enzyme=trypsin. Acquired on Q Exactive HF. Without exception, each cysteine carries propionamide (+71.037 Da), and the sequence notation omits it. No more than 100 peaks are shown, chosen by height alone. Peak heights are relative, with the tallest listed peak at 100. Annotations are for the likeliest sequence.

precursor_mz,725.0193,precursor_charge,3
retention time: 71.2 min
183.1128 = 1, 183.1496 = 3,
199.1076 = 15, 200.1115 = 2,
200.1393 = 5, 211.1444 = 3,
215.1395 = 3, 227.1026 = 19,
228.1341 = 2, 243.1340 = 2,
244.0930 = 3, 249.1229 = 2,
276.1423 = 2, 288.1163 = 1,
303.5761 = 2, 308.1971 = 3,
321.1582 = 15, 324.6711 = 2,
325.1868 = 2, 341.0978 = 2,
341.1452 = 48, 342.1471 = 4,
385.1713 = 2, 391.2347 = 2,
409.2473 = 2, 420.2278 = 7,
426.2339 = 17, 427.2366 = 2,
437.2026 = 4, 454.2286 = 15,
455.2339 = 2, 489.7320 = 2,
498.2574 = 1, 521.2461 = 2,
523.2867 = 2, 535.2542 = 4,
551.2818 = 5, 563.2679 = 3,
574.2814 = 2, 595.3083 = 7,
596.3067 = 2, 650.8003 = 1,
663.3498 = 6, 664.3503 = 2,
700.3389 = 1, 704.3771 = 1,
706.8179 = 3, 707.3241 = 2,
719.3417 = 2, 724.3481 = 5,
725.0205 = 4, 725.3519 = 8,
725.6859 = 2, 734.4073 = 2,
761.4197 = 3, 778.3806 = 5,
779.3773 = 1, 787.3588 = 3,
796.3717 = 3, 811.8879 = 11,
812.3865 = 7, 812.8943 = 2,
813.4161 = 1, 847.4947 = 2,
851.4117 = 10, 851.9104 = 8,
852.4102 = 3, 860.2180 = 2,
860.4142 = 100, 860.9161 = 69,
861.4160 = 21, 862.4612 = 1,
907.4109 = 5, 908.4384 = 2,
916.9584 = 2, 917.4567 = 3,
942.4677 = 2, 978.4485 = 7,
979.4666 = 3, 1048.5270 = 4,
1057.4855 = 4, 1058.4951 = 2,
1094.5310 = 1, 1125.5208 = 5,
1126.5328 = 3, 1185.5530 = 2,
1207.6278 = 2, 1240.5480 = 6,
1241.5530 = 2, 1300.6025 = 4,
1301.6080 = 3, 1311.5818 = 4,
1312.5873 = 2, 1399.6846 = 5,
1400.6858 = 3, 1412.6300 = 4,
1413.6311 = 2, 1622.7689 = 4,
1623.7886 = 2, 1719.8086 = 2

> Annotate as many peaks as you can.
- y15++, 860.4142
- y15++ iso1, 860.9161
- b3, 341.1452
- y15++ iso2, 861.4160
- b2, 227.1026
- a4, 426.2339
- a2, 199.1076
- y2, 321.1582
- b4, 454.2286
- y14++, 811.8879
- y15-H2O++, 851.4117
- y15-H2O++ iso1, 851.9104
- parent+++ iso1, 725.3519
- y14++ iso1, 812.3865
- PPLTAD internal, 595.3083
- y3, 420.2278
- y8, 978.4485
- y5, 663.3498
- y10, 1240.5480
- y7, 907.4109
- b5, 551.2818
- NL-CO internal, 200.1393
- y6, 778.3806
- y9, 1125.5208
- parent+++, 725.0205
- b4-NH3, 437.2026
- y11, 1311.5818
- y12, 1412.6300
- b3 iso1, 342.1471
- y4, 535.2542
- b10, 1048.5270
- y14, 1622.7689
- y12++, 706.8179
- b7, 761.4197
- LT internal, 215.1395
- LPP internal, 308.1971
- y9 iso1, 1126.5328
- y15-H2O++ iso2, 852.4102
- y9++, 563.2679
- EN internal, 244.0930
- LP internal, 211.1444
- LP-CO internal, 183.1496
- y16++ iso1, 917.4567
- NL internal, 228.1341
- a5, 523.2867
- y12 iso1, 1413.6311
- a4 iso1, 427.2366
- b4 iso1, 455.2339
- y16++, 916.9584
- y15, 1719.8086
- y16-NH3++, 908.4384
- y14++ iso2, 812.8943
- y11 iso1, 1312.5873
- PPLTAD internal iso1, 596.3067
- NLP internal, 325.1868
- y8++, 489.7320
- parent+++ iso2, 725.6859
- parent-NH3+++, 719.3417
- y12++ iso1, 707.3241
- y10 iso1, 1241.5530
- a2 iso1, 200.1115
- y5 iso1, 664.3503
- y6 iso1, 779.3773
- PLTAD internal, 498.2574
- TAD internal, 288.1163
- b8, 862.4612

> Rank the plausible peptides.
PENLPPLTADFAEDKDVCK (high, 99%)

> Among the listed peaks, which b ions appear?
b2, b3, b4, b5, b7, b8 and b10.

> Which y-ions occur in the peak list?
y2, y3, y4, y5, y6, y7, y8, y9, y10, y11, y12, y14, y15 and y16.

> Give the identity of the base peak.
That's y15++ at m/z 860.4142, in other words the last 15 residues (PPLTADFAEDKDVCK), charge 2+.